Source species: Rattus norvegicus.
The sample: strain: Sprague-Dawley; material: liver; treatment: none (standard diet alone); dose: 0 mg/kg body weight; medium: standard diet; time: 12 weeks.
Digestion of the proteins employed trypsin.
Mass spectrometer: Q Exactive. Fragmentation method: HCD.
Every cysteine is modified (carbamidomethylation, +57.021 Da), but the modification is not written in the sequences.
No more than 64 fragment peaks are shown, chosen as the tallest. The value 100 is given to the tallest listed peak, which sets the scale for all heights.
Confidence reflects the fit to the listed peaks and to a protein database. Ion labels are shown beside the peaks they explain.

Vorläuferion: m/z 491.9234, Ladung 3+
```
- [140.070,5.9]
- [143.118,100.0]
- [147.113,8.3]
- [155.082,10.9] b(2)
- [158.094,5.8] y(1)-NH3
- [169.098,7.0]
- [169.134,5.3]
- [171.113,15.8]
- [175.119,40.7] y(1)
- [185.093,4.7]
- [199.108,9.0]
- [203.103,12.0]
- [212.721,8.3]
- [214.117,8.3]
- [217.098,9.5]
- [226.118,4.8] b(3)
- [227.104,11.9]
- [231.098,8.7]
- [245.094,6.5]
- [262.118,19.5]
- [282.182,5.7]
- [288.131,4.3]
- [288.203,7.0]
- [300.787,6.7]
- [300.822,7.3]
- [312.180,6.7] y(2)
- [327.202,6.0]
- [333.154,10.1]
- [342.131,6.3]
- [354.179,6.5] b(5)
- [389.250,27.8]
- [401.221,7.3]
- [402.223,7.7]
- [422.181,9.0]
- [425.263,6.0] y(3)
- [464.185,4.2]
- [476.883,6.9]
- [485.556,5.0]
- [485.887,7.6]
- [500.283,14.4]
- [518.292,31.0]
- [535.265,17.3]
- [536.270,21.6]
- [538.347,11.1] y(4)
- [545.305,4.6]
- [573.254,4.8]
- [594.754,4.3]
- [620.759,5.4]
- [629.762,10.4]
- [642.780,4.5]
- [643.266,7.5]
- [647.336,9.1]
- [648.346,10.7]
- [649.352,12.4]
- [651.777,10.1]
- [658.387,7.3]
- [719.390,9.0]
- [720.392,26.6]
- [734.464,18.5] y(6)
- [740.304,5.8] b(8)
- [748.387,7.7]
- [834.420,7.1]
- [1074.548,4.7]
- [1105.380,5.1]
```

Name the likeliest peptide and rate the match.
GPAGAPECPVLIHR
How sure: 0.90
Another precursor seems to contribute: FNAILCSR [z=2] - b(2) 262.118, b(3) 333.154, y(3) 422.181, y(4) 535.265, y(5) 648.346, y(6) 719.390